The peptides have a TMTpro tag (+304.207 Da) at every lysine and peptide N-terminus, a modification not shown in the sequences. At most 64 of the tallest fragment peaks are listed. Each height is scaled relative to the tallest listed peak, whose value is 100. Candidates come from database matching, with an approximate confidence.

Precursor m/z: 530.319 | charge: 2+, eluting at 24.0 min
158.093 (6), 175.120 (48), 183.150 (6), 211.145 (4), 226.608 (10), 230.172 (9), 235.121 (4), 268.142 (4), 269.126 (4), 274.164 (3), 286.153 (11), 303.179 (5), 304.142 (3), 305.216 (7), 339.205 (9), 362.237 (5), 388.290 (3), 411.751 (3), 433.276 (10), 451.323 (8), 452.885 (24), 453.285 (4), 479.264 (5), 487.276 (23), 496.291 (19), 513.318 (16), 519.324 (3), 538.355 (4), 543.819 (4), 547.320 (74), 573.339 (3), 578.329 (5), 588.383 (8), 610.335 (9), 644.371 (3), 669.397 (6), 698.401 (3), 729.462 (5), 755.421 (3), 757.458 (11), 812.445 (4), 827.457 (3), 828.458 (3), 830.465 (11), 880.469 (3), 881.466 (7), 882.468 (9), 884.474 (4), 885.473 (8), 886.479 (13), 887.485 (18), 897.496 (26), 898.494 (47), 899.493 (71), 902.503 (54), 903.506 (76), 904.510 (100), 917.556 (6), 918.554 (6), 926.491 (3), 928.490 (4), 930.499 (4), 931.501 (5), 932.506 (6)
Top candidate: GANPLQR
Probability: 99%
Intensity explained: 27%; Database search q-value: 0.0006; Species: Mus musculus; Stretches of unproven order: none
Ions assigned:
158.093 6 y1-NH3+
175.120 48 y1+
183.150 6 n/a
211.145 4 n/a
226.608 10 n/a
230.172 9 n/a
235.121 4 n/a
268.142 4 n/a
269.126 4 n/a
274.164 3 n/a
286.153 11 y2-NH3+
303.179 5 y2+
304.142 3 n/a
305.216 7 tag ion
339.205 9 internal PLQ
362.237 5 b1+
388.290 3 n/a
411.751 3 n/a
433.276 10 b2+
451.323 8 n/a
452.885 24 n/a
453.285 4 n/a
479.264 5 n/a
487.276 23 n/a
496.291 19 y4-NH3+
513.318 16 y4+
519.324 3 a3+
538.355 4 n/a
543.819 4 n/a
547.320 74 b3+
573.339 3 n/a
578.329 5 n/a
588.383 8 n/a
610.335 9 y5-NH3+
644.371 3 b4+
669.397 6 n/a
698.401 3 y6+
729.462 5 a5+
755.421 3 n/a
757.458 11 b5+
812.445 4 n/a
827.457 3 n/a
828.458 3 n/a
830.465 11 n/a
880.469 3 n/a
881.466 7 n/a
882.468 9 n/a
884.474 4 n/a
885.473 8 n/a
886.479 13 n/a
887.485 18 n/a
897.496 26 n/a
898.494 47 n/a
899.493 71 n/a
902.503 54 n/a
903.506 76 n/a
904.510 100 n/a
917.556 6 n/a
918.554 6 n/a
926.491 3 n/a
928.490 4 n/a
930.499 4 n/a
931.501 5 n/a
932.506 6 n/a

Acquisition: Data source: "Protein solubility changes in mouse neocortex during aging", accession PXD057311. The sample was prepared from Mus musculus. Conditions of this sample: run type: fraction series; material: neocortex; fraction: basic pH fraction 64. Cleaved with trypsin. For these measurements the instrument was Orbitrap Exploris 480 and fragmentation was done by HCD.